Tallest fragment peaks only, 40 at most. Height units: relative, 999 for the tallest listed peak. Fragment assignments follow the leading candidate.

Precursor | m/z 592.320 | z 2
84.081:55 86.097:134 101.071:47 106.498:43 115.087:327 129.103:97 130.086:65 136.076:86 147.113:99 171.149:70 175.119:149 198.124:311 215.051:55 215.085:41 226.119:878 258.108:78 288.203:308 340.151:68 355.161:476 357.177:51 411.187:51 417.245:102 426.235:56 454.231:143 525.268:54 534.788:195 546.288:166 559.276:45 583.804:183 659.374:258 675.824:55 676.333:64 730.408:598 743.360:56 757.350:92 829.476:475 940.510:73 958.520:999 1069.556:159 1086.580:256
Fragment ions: 175.119 (y1) | 288.203 (y2) | 417.245 (y3) | 546.288 (y4) | 659.374 (y5) | 730.408 (y6) | 829.476 (y7) | 958.520 (y8) | 1086.580 (y9) | 226.119 (b2) | 355.161 (b3) | 454.231 (b4) | 525.268 (b5) | 940.510 (y8-H2O) | 1069.556 (y9-NH3) | 534.788 (y9-H2O^2) | 198.124 (a2) | 426.235 (a4) | 583.804 (parent-NH3^2) | 258.108 (internal QE) | 357.177 (internal QEV) | 86.097 (immonium L/I) | 101.071 (immonium Q)
Proposed peptide: PQEVALEEIR - secure
Mods: none
Intensity explained: 82%
Cleavages seen: 9 of 9
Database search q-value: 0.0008
Precursor neutral mass: 1182.625 Da
Specificity: one end was not made by the enzyme
Residues whose order the peaks leave open: none

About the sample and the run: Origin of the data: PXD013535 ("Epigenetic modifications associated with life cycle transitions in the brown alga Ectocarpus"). This sample is of Ectocarpus siliculosus origin. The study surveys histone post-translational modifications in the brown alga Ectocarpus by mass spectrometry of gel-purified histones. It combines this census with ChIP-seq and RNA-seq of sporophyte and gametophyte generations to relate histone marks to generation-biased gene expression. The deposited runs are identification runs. Conditions of this sample: strain: Ec32; material: histones from isolated nuclei; extract: acid-extracted histones, SDS-PAGE gel band, protease digest. Digestion of the proteins employed trypsin. Instrument and fragmentation method: Q Exactive HF-X, HCD.